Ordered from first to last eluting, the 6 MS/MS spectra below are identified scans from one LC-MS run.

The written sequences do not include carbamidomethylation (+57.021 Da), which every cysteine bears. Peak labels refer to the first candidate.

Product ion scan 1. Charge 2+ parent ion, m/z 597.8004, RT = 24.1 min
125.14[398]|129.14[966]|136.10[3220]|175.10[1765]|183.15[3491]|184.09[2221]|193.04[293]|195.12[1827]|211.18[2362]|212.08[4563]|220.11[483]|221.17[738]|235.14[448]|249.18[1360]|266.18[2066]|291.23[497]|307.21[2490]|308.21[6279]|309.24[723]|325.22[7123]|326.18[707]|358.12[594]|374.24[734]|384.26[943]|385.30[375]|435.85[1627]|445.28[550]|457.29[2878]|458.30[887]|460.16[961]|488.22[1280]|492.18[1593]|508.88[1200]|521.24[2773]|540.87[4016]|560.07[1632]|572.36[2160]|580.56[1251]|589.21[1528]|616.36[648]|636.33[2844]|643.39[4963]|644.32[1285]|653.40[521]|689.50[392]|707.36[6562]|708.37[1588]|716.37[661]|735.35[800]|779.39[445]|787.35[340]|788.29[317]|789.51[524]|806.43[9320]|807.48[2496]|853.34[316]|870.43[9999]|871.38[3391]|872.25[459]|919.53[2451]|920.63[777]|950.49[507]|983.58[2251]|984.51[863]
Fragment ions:
175.10  y1
521.24  y4
636.33  y5
707.36  y6
870.43  y7
435.85  y7^2
983.58  y8
492.18  y8^2
540.87  y9^2
212.08  b2
325.22  b3
488.22  b4
689.50  y6-H2O
853.34  y7-NH3
195.12  b2-NH3
307.21  b3-H2O
308.21  b3-NH3
136.10  immonium Y
708.37  y6+i
871.38  y7+i
984.51  y8+i
What it could be:
1) NPLYADAM[Oxidation]KR (confidence 99%)
Formula: C51H83N15O16S
Residues the ladder does not order: A7-K9

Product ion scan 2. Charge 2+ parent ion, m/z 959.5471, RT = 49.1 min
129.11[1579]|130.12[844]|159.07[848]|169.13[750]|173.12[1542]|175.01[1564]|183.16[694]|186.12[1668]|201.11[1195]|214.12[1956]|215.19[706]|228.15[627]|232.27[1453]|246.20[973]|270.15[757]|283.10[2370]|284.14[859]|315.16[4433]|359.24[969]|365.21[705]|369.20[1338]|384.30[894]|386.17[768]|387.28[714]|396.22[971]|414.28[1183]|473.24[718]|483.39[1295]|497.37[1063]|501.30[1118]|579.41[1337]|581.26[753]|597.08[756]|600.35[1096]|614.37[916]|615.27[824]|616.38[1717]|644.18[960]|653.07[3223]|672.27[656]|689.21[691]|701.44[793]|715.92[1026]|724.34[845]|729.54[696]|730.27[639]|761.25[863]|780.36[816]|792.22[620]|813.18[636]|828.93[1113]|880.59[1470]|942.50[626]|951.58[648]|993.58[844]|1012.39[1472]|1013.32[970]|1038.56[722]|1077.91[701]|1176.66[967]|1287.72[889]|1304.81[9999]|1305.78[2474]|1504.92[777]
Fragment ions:
724.34  y7
880.59  y8
993.58  y9
497.37  y9^2
1304.81  y12
653.07  y12^2
1504.92  y14
201.11  b2
315.16  b3
414.28  b4
501.30  b5
614.37  b6
1038.56  b10
129.11  y1-H2O
1287.72  y12-NH3
183.16  b2-H2O
396.22  b4-H2O
483.39  b5-H2O
1176.66  b11-H2O
173.12  a2
386.17  a4
1305.78  y12+i
What it could be:
1) TVNVSIPTILRPHTGGQK (confidence 90%)
Formula: C84H144N26O25
Residues the ladder does not order: T1-V2, P7-I9, P12-K18

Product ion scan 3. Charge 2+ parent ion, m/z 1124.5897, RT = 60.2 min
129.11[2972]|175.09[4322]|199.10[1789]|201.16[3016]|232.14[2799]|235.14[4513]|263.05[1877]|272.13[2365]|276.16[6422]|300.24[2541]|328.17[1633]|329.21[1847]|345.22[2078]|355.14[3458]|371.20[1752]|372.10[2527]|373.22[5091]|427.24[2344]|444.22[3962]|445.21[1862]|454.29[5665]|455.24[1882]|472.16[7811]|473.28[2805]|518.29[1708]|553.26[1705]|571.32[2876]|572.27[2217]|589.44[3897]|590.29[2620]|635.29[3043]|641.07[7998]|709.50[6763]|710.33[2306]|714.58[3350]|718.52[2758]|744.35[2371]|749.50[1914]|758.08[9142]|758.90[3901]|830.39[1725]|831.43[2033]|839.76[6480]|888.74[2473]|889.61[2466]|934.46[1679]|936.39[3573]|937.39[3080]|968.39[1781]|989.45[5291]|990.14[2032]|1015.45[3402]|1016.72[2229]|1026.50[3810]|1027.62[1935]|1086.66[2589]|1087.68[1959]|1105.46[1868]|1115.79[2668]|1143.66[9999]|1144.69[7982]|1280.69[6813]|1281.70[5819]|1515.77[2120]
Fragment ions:
175.09  y1
276.16  y2
518.29  y4
589.44  y5
718.52  y6
1015.45  y9
1086.66  y10
1143.66  y11
1280.69  y12
641.07  y12^2
758.08  y14^2
839.76  y15^2
989.45  y18^2
272.13  b3
373.22  b4
472.16  b5
571.32  b6
968.39  b9
1105.46  b10
355.14  b4-H2O
454.29  b5-H2O
553.26  b6-H2O
129.11  a2
345.22  a4
444.22  a5
709.50  y13^2 or b14^2
830.39  b16^2 or y15-H2O^2
831.43  b8 or y7
1115.79  precursor-H2O^2
455.24  b5-H2O+i
473.28  b5+i
1087.68  y10+i
1144.69  y11+i
1281.70  y12+i
What it could be:
1) VGDTVVYPHHGAALIEAIETR (confidence 99%)
Formula: C100H158N28O31
Residues the ladder does not order: V1-D3, P8-H9, A13-I15, I18-E19

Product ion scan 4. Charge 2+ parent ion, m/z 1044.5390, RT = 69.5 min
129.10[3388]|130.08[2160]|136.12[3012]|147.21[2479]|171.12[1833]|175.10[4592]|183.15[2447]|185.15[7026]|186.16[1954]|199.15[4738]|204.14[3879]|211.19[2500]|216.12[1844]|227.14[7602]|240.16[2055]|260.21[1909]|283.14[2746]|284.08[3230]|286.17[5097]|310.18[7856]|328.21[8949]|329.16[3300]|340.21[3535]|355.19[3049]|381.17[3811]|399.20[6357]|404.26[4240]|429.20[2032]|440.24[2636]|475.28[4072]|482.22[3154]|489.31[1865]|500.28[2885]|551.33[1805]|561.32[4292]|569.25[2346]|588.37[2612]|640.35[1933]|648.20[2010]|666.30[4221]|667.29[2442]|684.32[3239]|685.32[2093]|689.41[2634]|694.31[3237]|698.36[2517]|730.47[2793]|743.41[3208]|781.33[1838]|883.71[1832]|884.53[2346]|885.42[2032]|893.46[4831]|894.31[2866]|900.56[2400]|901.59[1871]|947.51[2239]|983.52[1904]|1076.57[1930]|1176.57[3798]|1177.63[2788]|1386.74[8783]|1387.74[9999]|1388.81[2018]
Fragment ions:
147.21  y1
204.14  y2
404.26  y4
475.28  y5
588.37  y6
689.41  y7
947.51  y9
1176.57  y11
1386.74  y13
893.46  y17^2
129.10  y1-H2O
185.15  b2-H2O
286.17  b3-H2O
684.32  b7-H2O
781.33  b8-H2O
175.10  a2
1177.63  y11+i
What it could be:
1) TTTPETAPLTQEETIASLGK (confidence 99%)
Formula: C89H150N22O35
Residues the ladder does not order: P4-A7, P8-L9, T10-Q11, S17-L18

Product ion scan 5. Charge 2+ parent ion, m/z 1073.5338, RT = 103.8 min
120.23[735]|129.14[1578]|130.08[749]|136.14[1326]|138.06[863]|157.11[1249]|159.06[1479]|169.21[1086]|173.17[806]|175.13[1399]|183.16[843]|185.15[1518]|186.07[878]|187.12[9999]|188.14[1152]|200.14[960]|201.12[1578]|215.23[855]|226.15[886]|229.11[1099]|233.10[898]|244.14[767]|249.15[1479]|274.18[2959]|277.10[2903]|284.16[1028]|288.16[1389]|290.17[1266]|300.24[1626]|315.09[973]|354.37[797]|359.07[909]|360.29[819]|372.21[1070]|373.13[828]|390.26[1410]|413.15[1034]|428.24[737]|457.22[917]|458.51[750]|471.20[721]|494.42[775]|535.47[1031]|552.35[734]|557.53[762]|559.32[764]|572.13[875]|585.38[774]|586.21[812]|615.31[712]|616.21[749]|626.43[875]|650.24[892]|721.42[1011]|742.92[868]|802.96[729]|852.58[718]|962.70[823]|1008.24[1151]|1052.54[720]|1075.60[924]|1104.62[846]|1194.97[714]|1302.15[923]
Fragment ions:
187.12  y2
274.18  y3
458.51  y5
277.10  b2
390.26  b3
169.21  y2-H2O
626.43  y7-H2O
372.21  b3-H2O
535.47  b4-H2O
721.42  b5-H2O
249.15  a2
1075.60  a8
120.23  immonium F
136.14  immonium Y
159.06  immonium W
What it could be:
1) EFIYWQHVGQLTADALSPA (confidence 90%)
Formula: C100H144N24O29
Residues the ladder does not order: E1-F2, Y4-D14, A15-L16, P18-A19

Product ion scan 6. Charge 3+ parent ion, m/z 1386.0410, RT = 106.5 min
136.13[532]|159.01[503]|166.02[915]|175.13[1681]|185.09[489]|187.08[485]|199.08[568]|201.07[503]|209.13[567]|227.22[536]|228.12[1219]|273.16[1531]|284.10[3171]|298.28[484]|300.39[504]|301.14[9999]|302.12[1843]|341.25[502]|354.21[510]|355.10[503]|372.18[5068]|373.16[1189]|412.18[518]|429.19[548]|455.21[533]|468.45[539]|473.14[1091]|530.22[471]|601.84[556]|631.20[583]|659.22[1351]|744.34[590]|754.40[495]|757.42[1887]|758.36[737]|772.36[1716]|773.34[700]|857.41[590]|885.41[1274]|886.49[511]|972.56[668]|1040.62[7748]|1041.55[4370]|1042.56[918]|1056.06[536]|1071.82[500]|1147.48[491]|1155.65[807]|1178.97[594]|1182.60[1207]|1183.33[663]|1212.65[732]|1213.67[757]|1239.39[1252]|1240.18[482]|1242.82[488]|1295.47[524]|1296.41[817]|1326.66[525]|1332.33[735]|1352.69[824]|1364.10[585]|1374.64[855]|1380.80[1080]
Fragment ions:
175.13  y1
209.13  y3^2
757.42  y7
1040.62  y10
1155.65  y11
1212.65  y12
301.14  b2
372.18  b3
473.14  b4
530.22  b5
772.36  b7
885.41  b8
972.56  b9
1182.60  b21^2
1239.39  b22^2
1380.80  b25^2
284.10  b2-NH3
354.21  b3-H2O
455.21  b4-H2O
228.12  b4-H2O^2
754.40  b7-H2O
273.16  a2
744.34  a7
659.22  b6 or b12^2
373.16  b3+i
758.36  y7+i
773.34  b7+i
886.49  b8+i
1041.55  y10+i
What it could be:
1) YHATGELLSDETIEELRGYDAILLGAIGDPSVPSGVLER (confidence 99%)
Formula: C183H291N47O63
Residues the ladder does not order: Y1-H2, E6-L7, D10-A21, L23-G25, A26-I27, P30-V32, P33-V36, L37-E38

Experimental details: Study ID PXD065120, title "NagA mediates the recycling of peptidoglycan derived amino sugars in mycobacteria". Sample origin: Mycolicibacterium smegmatis. Whole-cell proteomics of Mycobacterium smegmatis wild type and a nagA deletion mutant grown in 7H9 medium to mid-exponential phase. The study asks how loss of the GlcNAc-6-P deacetylase NagA changes cell wall related protein abundance. Conditions of this sample: material: whole cells; medium: Middlebrook 7H9; time: mid-exponential phase (OD600 0.8); genotype: nagA deletion mutant. Digested with trypsin. The peptides were measured on Orbitrap Fusion. Fragment masses are of low resolution, good to about 0.5 m/z.